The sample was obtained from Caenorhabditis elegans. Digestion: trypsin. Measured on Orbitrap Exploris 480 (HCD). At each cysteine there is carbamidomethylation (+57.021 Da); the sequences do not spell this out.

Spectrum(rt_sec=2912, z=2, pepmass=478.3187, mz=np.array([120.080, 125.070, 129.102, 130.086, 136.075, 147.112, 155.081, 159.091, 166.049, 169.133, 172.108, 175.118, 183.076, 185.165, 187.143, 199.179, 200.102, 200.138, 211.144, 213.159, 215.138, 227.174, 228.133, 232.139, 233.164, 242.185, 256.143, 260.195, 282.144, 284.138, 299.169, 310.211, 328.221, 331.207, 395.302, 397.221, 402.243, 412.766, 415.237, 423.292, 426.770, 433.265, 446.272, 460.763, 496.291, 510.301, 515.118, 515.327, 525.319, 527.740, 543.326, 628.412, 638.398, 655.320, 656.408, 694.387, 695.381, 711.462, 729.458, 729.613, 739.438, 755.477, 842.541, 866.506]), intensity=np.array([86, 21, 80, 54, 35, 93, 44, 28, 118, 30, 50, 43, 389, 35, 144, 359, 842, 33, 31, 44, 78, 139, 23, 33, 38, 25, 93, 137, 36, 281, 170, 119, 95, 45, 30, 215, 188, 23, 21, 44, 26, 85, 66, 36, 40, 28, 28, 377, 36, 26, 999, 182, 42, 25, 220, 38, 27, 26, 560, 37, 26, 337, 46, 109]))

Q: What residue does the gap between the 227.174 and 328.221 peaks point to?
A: The two peaks differ by 101.047; this matches threonine (T), residue mass 101.048.

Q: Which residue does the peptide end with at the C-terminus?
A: Arginine, written R.

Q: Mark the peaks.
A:
175.118	y(1)
232.139	y(2)
331.207	y(3)
402.243	y(4)
515.327	y(5)
628.412	y(6)
729.458	y(7)
842.541	y(8)
227.174	b(2)
328.221	b(3)
412.766	y(8)-H2O++
310.211	b(3)-H2O
423.292	b(4)-H2O
199.179	a(2)
228.133	internal AVG

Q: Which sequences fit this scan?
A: LLTILAVGR (confident, 99%)

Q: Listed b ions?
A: b2 and b3.

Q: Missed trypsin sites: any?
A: No missed cleavages.

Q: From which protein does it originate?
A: Anaphase-promoting complex subunit 1 (mat-2, O18191), residues 524 to 532.